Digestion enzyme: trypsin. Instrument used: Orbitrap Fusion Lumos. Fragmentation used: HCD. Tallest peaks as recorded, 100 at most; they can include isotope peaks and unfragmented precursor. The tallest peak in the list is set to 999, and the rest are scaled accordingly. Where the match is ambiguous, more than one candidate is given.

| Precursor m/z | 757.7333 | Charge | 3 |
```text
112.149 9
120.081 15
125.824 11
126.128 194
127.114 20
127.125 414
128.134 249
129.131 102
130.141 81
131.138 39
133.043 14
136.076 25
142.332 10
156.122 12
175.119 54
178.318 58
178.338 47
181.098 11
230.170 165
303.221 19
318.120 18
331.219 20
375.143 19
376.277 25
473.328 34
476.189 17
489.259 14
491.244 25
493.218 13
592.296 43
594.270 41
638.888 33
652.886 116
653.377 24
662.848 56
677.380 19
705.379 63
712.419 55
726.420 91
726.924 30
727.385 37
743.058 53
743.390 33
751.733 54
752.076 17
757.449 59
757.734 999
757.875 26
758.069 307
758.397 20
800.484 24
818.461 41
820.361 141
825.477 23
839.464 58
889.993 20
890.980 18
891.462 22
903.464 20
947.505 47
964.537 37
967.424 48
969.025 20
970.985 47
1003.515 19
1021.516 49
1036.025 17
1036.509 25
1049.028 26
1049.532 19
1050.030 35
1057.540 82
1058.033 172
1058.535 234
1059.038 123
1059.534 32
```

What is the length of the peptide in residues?
15 residues in total.

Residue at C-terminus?
Arginine (R).

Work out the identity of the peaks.
175.119 (y1 +R) | 493.218 (y4 +TGC(cam)) | 594.270 (y5 +T) | 820.361 (y7 +PE) | 967.424 (y8 +F) | 662.848 (y9 2+ +K(tmt)) | 890.980 (y13 2+) | 970.985 (y14 2+ +C(cam)) | 331.219 (b1 +(tmt)-T) | 491.244 (b2 +C(cam)) | 592.296 (b3 +T) | 705.379 (b4 +L) | 818.461 (b5 +L) | 947.505 (b6 +E) | 652.886 (b7 2+ +K(tmt)) | 726.420 (b8 2+ +F) | 839.464 (b10 2+ +PE) | 889.993 (b11 2+ +T) | 969.025 (b13 2+ +TG) | 1049.028 (b14 2+ +C(cam)) | 318.120 (y2-NH3) | 375.143 (y3-NH3) | 476.189 (y4-NH3) | 303.221 (a1) | 677.380 (a4) | 751.733 (precursor-H2O 3+) | 757.734 (precursor 3+) | 120.081 (F immonium) | 133.043 (C(cam) immonium) | 230.170 (cleaved tag) | 126.128 (tag reporter) | 127.125 (tag reporter) | 128.134 (tag reporter) | 129.131 (tag reporter) | 130.141 (tag reporter) | 131.138 (tag reporter) | 726.924 (b8 2+ isotope) | 758.069 (precursor 3+ isotope) | 758.397 (precursor 3+ 2nd isotope) | 1049.532 (b14 2+ isotope) | 1050.030 (b14 2+ 2nd isotope)

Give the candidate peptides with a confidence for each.
1) (tmt)-TC(cam)TLLEK(tmt)FPETTGC(cam)R, secure

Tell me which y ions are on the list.
y1, y4, y5, y7, y8, y9, y13 and y14.

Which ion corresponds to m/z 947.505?
The peak at m/z 947.505 is the ion b6, which here means the first 6 residues (TCTLLE), charge 1+.

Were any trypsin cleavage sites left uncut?
1; cleavage was missed after K7.

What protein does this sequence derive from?
Aspartyl/asparaginyl beta-hydroxylase (ASPH, Q12797), residues 647 to 661.